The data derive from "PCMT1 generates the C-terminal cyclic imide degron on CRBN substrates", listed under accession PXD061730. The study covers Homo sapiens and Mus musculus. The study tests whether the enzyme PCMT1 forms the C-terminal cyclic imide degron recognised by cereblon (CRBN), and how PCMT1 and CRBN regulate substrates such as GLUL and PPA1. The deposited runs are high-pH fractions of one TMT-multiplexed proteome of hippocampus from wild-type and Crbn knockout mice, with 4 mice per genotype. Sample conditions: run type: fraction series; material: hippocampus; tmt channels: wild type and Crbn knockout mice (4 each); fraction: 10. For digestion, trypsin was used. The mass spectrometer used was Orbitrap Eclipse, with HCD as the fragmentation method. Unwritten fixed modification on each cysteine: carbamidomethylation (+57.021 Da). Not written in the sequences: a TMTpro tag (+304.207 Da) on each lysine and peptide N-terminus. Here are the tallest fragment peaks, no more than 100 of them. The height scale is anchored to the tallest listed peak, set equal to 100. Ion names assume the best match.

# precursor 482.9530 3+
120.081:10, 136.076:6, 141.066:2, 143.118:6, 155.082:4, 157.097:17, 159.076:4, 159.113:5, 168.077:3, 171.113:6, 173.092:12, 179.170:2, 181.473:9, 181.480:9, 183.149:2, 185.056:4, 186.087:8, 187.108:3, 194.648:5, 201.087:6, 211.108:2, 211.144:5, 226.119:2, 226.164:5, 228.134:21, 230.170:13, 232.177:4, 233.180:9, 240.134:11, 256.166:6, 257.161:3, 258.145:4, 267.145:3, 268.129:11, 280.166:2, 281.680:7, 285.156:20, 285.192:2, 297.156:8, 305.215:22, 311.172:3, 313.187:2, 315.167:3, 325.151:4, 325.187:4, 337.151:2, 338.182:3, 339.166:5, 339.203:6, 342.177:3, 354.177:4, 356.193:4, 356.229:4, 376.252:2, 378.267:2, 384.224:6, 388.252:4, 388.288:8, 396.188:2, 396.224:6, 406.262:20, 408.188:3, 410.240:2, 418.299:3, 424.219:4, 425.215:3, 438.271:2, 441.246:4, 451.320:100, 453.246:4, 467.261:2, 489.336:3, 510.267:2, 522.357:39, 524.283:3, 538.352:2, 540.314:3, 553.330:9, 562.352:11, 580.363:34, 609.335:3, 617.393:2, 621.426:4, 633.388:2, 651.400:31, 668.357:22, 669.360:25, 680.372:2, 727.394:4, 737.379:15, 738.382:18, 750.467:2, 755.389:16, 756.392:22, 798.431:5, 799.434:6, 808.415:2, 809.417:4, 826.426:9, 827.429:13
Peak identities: y1 451.320; y1^2 226.164; y2 522.357; y3 621.426; b1 406.262; b2 553.330; b3 668.357; b4 755.389; b5 826.426; b4-H2O 737.379; b5-H2O 808.415; a1 378.267; a4 727.394; a5 798.431; internal SAV-H2O 240.134; internal SAV 258.145; imm. F 120.081; cleaved tag 305.215
Shortlist:
* TFDSAVAK (firm, 99%)
Modifications: only the fixed ones | Error: -0.2 ppm | Matched intensity: 36% | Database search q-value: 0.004 | Neutral mass: 1445.837 Da | Residues the ladder does not order: none